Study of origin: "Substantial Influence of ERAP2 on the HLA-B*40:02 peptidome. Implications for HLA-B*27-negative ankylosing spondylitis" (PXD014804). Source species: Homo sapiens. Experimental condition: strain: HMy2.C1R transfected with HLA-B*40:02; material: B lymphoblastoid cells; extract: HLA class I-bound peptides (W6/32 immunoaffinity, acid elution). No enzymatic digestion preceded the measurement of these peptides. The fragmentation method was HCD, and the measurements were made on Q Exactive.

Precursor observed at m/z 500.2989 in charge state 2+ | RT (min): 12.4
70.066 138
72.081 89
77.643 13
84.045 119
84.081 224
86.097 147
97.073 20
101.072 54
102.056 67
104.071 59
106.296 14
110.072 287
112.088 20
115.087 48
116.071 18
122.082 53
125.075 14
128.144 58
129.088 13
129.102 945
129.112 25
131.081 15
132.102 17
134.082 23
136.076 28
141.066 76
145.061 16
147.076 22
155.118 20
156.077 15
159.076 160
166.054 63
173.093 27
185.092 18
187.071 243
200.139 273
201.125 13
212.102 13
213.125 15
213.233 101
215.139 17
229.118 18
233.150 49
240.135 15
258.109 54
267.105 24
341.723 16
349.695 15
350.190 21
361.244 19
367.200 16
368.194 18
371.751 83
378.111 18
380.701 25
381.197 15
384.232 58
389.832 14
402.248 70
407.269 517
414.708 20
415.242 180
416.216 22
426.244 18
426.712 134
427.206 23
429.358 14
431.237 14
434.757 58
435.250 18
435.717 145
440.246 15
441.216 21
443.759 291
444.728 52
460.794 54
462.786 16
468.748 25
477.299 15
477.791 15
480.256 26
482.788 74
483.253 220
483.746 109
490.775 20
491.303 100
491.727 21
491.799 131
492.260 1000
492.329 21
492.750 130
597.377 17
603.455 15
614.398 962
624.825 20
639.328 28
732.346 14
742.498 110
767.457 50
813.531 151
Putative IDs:
* GEAKPRKTL, 0.99
Monoisotopic mass: 998.5873 Da | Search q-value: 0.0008
Explained peaks: 132.102 [y1] | 233.150 [y2] | 361.244 [y3] | 614.398 [y5] | 742.498 [y6] | 371.751 [y6^2] | 813.531 [y7] | 407.269 [y7^2] | 187.071 [b2] | 258.109 [b3] | 483.253 [b5] | 767.457 [b7] | 384.232 [b7^2] | 434.757 [b8^2] | 215.139 [y2-H2O] | 597.377 [y5-NH3] | 462.786 [y8-H2O^2] | 368.194 [b4-H2O] | 185.092 [b4-NH3^2] | 426.244 [b8-NH3^2] | 159.076 [a2] | 491.303 [p-H2O^2] | 70.066 [immonium P] | 84.045 [immonium E-H2O] | 84.081 [immonium K-NH3] | 86.097 [immonium L/I] | 102.056 [immonium E] | 112.088 [immonium R-NH3] | 129.112 [immonium R]